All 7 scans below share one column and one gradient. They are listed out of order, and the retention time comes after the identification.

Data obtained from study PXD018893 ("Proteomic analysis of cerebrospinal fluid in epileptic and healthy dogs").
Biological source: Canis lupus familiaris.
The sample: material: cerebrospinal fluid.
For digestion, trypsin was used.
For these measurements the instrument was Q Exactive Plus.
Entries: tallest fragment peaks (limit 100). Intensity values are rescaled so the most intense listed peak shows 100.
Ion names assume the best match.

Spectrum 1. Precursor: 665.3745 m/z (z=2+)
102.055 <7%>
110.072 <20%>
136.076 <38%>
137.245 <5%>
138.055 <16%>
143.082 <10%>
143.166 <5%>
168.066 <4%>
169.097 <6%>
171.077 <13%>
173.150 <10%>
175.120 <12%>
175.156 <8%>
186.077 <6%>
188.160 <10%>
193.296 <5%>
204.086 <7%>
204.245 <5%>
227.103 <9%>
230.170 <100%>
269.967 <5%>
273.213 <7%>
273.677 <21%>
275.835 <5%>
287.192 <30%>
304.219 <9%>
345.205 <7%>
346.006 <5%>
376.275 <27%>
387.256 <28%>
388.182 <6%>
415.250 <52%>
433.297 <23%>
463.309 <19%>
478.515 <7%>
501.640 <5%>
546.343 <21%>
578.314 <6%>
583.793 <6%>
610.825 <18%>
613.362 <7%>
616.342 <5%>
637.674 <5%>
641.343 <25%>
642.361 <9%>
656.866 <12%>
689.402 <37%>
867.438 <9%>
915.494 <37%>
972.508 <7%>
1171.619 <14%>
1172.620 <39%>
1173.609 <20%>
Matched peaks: 102.055 imm. E, 230.170 cleaved tag, 287.192 b1, 345.205 y4²⁺, 376.275 y1, 387.256 a2, 415.250 b2, 463.309 y2, 641.343 b4, 656.866 precursor-NH3²⁺, 689.402 y4, 867.438 b6, 915.494 y6
Best match: [TMT6plex]-GQPEPESK[TMT6plex]
Chance of being right: 95%
Other contenders: -
Recorded at 46.5 min

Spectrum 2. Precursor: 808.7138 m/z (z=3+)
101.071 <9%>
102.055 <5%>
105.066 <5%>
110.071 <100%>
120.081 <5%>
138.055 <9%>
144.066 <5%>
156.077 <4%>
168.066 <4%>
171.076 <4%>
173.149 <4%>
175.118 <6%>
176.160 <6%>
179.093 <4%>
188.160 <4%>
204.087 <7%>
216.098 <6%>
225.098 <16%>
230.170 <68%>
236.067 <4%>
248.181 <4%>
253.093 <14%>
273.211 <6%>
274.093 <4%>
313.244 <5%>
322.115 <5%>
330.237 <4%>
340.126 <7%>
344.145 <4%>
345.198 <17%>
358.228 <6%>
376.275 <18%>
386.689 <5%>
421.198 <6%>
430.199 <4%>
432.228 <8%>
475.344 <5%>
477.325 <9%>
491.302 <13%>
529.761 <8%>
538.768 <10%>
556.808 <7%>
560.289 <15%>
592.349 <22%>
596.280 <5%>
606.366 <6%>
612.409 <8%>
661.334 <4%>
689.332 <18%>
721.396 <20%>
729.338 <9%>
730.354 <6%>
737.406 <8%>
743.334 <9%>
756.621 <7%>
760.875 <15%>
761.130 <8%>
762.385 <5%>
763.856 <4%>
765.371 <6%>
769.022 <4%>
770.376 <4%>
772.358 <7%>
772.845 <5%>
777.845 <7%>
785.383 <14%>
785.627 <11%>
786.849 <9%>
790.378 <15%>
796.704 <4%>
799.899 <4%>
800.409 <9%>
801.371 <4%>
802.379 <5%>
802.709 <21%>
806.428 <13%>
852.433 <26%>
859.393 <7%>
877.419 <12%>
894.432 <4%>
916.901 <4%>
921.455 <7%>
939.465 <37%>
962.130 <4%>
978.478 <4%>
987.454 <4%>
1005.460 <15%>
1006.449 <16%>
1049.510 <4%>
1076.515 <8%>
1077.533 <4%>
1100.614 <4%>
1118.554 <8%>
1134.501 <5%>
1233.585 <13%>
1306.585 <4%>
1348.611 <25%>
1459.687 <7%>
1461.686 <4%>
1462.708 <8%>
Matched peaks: 101.071 imm. Q, 102.055 imm. E, 110.071 imm. H, 216.098 internal-SQ, 225.098 internal-HS, 230.170 cleaved tag, 253.093 internal-DH, 322.115 internal-DHS-H2O, 340.126 internal-DHS, 344.145 internal-LDD, 345.198 b1, 432.228 b2, 491.302 y2, 529.761 y7-H2O²⁺, 538.768 y7²⁺, 560.289 b3, 592.349 y3, 596.280 y8²⁺, 661.334 a4, 689.332 b4, 721.396 y4, 743.334 b11²⁺, 762.385 a5, 765.371 y11-H2O²⁺, 772.358 b5-H2O, 777.845 b12-H2O²⁺, 786.849 b12²⁺, 790.378 b5, 802.709 precursor-H2O³⁺, 852.433 y5, 859.393 b6-H2O, 877.419 b6, 916.901 b14²⁺, 921.455 y6-H2O, 939.465 y6, 987.454 b7-H2O, 1005.460 b7, 1076.515 y7, 1118.554 b8, 1233.585 b9, 1306.585 y9, 1348.611 b10
Best match: [TMT6plex]-DSQETSQLDDHSMETK[TMT6plex]D
Chance of being right: 99%
Other contenders: -
Recorded at 60.6 min

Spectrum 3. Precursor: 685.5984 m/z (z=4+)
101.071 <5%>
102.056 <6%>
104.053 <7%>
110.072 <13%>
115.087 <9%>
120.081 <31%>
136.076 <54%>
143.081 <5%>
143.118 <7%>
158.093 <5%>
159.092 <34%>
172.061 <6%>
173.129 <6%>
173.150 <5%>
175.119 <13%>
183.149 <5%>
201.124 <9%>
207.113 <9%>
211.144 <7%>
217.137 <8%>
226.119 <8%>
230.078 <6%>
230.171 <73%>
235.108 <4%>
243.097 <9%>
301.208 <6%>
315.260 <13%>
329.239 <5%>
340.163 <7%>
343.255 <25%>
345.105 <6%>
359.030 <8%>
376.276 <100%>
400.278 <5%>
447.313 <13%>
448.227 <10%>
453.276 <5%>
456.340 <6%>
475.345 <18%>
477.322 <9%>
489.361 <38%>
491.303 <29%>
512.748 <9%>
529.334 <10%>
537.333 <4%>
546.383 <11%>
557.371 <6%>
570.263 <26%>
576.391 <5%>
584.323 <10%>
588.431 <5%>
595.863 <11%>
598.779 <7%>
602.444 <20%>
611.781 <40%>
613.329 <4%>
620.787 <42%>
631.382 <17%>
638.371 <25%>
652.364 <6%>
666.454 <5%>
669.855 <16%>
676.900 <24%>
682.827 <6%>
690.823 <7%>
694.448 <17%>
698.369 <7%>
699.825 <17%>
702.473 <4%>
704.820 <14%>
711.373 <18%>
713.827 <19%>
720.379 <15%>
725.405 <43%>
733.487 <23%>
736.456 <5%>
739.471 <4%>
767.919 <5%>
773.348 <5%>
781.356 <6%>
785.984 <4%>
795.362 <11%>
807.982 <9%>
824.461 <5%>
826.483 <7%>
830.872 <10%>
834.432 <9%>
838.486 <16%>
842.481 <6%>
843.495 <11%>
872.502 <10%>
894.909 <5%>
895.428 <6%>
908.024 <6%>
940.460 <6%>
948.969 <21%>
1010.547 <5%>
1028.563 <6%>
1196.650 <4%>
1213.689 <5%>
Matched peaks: 101.071 imm. Q, 102.056 imm. E, 110.072 imm. H, 115.087 internal-AA-CO, 120.081 imm. F, 136.076 imm. Y, 143.081 internal-AA, 159.092 imm. W, 173.129 internal-LS-CO, 201.124 internal-LS, 207.113 internal-YA-CO, 230.171 cleaved tag, 235.108 internal-YA, 301.208 b1, 376.276 y1, 400.278 b2, 448.227 b6²⁺, 491.303 y2, 512.748 b7²⁺, 537.333 b3, 570.263 b8²⁺, 611.781 b9-H2O²⁺, 620.787 b9²⁺, 638.371 y3, 652.364 b4, 704.820 b10-H2O²⁺, 713.827 b10²⁺, 725.405 y4, 795.362 b11²⁺, 830.872 b12²⁺, 838.486 y5, 894.909 b14²⁺
Best match: [TMT6plex]-AVHDQDEDTWYAAGILSFDK[TMT6plex]
Chance of being right: 99%
Other contenders: -
Recorded at 103.4 min

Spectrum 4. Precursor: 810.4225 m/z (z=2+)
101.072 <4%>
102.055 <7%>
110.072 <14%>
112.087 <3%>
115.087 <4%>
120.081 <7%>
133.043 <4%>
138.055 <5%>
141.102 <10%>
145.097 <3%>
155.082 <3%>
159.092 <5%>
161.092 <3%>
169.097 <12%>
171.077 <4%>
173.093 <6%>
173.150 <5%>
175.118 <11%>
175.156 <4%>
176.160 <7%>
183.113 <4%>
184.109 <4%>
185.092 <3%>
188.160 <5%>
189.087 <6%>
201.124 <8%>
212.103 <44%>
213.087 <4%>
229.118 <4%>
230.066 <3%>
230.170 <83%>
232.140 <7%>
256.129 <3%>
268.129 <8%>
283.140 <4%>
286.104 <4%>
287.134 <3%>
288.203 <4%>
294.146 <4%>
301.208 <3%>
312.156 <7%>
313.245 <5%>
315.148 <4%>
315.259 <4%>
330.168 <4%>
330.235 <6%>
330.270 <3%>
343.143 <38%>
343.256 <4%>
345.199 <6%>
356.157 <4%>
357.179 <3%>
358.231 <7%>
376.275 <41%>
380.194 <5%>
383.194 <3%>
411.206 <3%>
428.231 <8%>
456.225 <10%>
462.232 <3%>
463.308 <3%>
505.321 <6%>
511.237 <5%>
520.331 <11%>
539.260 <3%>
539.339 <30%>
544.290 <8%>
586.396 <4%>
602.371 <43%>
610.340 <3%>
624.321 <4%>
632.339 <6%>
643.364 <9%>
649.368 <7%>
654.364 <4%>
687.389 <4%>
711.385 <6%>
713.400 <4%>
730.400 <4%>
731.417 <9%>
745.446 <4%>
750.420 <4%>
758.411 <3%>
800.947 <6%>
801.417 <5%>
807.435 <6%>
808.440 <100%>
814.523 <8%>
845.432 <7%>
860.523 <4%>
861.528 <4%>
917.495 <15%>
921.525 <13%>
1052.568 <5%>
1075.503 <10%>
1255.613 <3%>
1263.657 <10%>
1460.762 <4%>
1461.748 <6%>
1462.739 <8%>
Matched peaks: 161.092 a2, 171.077 b2-H2O, 189.087 b2, 230.170 cleaved tag, 256.129 internal-SPA, 268.129 b3-H2O, 283.140 internal-APN, 343.143 internal-PNM, 357.179 b4, 376.275 y1, 380.194 internal-PAPN, 383.194 internal-LPGD, 456.225 internal-PNML, 511.237 internal-PAPNM, 539.339 y2, 624.321 internal-PAPNML, 632.339 y9²⁺, 654.364 y3, 711.385 y4, 801.417 precursor-H2O²⁺, 808.440 y5, 921.525 y6, 1052.568 y7, 1263.657 y9
Best match: TSPAPNMLPGDYK[TMT6plex]
Chance of being right: 99%
Other contenders: -
Recorded at 74.5 min

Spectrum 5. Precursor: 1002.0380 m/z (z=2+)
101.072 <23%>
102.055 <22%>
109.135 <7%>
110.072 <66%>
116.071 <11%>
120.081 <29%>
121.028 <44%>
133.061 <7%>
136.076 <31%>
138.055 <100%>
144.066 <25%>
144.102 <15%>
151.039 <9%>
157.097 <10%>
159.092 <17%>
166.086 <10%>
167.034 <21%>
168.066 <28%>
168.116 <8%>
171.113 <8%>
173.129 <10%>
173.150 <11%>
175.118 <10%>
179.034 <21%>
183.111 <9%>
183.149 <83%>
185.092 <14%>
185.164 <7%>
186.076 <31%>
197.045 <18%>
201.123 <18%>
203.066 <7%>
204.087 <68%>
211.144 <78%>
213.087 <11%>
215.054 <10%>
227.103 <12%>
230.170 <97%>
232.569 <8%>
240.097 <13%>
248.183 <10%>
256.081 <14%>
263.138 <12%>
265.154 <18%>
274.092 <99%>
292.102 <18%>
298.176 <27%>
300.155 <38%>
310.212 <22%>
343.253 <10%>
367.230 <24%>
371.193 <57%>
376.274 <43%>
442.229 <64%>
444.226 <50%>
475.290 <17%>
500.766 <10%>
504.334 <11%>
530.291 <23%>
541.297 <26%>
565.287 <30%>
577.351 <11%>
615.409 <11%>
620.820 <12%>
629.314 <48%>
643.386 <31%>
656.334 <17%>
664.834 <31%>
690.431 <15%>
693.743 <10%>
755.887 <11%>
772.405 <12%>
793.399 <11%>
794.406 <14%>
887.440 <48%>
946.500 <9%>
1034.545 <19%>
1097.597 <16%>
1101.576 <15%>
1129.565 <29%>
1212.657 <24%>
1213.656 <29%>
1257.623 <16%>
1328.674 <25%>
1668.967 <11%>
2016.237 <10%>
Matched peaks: 101.072 imm. Q, 102.055 imm. E, 110.072 imm. H, 120.081 imm. F, 136.076 imm. Y, 166.086 y1, 230.170 cleaved tag, 265.154 y2, 298.176 internal-LSP, 310.212 internal-PIV, 367.230 b1, 371.193 internal-LEQ, 442.229 internal-LEQA, 475.290 y4, 530.291 b2, 565.287 b7²⁺, 629.314 b8²⁺, 664.834 b9²⁺, 755.887 b11-H2O²⁺, 772.405 b4, 887.440 b5, 1101.576 a7, 1129.565 b7, 1213.656 y11-H2O, 1257.623 b8, 1328.674 b9
Best match: [TMT6plex]-HYLEDLEQALSPIVF
Chance of being right: 99%
Other contenders: -
Recorded at 127.6 min

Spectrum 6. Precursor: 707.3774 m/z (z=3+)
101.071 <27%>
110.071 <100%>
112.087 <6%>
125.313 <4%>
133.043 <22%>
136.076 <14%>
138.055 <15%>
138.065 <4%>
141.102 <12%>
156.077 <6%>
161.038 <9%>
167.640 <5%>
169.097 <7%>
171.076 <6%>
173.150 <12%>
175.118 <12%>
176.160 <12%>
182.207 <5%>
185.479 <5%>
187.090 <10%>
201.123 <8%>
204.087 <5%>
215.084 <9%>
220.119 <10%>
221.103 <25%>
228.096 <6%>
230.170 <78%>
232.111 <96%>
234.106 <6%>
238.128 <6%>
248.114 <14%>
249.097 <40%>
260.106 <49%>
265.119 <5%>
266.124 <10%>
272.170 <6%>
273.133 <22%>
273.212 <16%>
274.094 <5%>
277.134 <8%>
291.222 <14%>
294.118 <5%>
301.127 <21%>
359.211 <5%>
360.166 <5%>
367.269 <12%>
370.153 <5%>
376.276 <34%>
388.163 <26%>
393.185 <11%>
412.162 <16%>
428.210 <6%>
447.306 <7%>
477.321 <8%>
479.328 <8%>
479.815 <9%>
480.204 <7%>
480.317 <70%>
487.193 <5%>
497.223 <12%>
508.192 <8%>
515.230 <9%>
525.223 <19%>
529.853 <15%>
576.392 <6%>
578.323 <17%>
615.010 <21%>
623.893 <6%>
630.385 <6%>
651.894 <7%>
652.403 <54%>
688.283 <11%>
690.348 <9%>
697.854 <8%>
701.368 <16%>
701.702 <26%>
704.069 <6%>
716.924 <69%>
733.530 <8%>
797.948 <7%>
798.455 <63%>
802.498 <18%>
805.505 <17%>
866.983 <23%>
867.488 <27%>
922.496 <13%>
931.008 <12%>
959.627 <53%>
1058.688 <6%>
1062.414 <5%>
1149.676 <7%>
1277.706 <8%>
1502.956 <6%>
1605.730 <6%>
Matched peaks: 101.071 imm. Q, 110.071 imm. H, 133.043 a1, 136.076 imm. Y, 201.123 internal-TV, 230.170 cleaved tag, 232.111 a2, 238.128 internal-QH-CO, 260.106 b2, 266.124 internal-QH, 273.133 internal-HY-CO, 301.127 internal-HY, 360.166 a3, 367.269 y2²⁺, 370.153 b3-H2O, 376.276 y1, 388.163 b3, 480.317 y4²⁺, 487.193 internal-HYEG, 508.192 b4-NH3, 525.223 b4, 529.853 y5²⁺, 578.323 y11³⁺, 623.893 y7²⁺, 652.403 y8²⁺, 688.283 b5, 701.368 precursor-H2O³⁺, 701.702 precursor-NH3³⁺, 716.924 y9²⁺, 733.530 y2, 798.455 y10²⁺, 866.983 y11²⁺, 867.488 y11²⁺ 13C, 922.496 y12-NH3²⁺, 931.008 y12²⁺, 959.627 y4, 1058.688 y5, 1062.414 b9
Best match: C[Carbamidomethyl]VQHYEGSTVPEK[TMT6plex]K[TMT6plex]
Chance of being right: 99%
Other contenders: -
Recorded at 51.2 min

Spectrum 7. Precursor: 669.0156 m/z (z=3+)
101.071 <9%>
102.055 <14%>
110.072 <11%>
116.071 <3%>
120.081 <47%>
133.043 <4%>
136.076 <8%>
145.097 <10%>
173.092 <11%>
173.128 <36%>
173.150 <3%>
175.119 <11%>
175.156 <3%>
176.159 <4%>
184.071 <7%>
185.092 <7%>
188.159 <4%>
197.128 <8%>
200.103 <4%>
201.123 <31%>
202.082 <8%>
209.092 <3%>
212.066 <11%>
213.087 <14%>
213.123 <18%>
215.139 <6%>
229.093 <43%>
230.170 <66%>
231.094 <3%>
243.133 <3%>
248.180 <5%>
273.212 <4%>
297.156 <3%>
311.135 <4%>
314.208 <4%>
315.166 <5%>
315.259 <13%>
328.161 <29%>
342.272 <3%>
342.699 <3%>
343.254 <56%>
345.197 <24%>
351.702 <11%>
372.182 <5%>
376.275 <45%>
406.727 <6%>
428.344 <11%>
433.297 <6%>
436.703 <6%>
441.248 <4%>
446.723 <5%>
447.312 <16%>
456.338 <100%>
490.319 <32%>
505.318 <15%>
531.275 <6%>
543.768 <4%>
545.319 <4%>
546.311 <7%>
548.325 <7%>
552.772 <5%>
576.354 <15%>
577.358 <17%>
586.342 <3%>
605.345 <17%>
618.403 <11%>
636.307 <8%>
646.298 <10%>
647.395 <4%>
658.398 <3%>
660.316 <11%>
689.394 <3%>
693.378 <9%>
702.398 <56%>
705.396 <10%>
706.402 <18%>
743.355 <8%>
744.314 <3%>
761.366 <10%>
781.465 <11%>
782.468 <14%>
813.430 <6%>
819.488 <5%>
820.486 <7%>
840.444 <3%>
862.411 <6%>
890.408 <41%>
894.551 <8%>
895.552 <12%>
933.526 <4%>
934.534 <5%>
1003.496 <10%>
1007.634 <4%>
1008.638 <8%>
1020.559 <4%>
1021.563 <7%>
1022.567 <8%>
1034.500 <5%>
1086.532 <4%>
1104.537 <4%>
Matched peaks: 101.071 imm. Q, 102.055 imm. E, 230.170 cleaved tag, 297.156 internal-AQP, 342.699 y5-H2O²⁺, 345.197 b1, 351.702 y5²⁺, 376.275 y1, 406.727 y6-H2O²⁺, 433.297 y2, 490.319 y3, 531.275 b2, 605.345 y4, 660.316 b3, 702.398 y5, 743.355 b4-H2O, 761.366 b4, 813.430 y6-NH3, 862.411 a5, 890.408 b5, 1003.496 b6, 1086.532 b7-H2O, 1104.537 b7
Best match: [TMT6plex]-N[Deamidated]WETEITAQPDGGK[TMT6plex]
Chance of being right: 99%
Other contenders: -
Recorded at 87.6 min